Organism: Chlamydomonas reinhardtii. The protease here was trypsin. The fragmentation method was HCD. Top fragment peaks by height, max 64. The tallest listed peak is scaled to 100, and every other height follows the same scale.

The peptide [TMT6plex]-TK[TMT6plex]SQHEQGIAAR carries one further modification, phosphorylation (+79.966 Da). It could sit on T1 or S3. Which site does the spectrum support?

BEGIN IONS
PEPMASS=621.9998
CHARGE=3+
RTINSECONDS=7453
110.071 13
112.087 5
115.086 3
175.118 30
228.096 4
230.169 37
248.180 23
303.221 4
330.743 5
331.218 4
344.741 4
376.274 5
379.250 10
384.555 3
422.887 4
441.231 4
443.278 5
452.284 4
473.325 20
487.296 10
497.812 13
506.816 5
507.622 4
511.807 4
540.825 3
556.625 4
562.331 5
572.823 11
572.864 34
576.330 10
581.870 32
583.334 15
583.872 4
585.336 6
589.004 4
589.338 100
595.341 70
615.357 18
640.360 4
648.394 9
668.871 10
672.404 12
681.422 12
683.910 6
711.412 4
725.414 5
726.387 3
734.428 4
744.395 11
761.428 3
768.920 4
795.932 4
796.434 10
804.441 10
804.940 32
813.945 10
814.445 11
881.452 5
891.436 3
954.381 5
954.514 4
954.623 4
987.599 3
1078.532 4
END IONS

Answer: S3 ([TMT6plex]-TK[TMT6plex]S[Phospho]QHEQGIAAR). With the modification on S3 there is a fit to b1 at 331.218 and b2++ at 344.741; with it on T1 there is not.

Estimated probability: 99%
Peak assignments:
589.338 precursor-H3PO4+++
230.169 cleaved tag
175.118 y1
615.357 y6
110.071 H immonium
744.395 y7
576.330 b6-H3PO4++
379.250 b3-H3PO4++
668.871 b8-H3PO4++
487.296 y5
443.278 b4-H3PO4++
112.087 R-NH3 immonium
881.452 y8
725.414 b9-H3PO4++
1078.532 y10-H3PO4
303.221 a1
511.807 b5-H3PO4++
344.741 b2++
331.218 b1
640.360 b7-H3PO4++
441.231 y8++
726.387 y7-H2O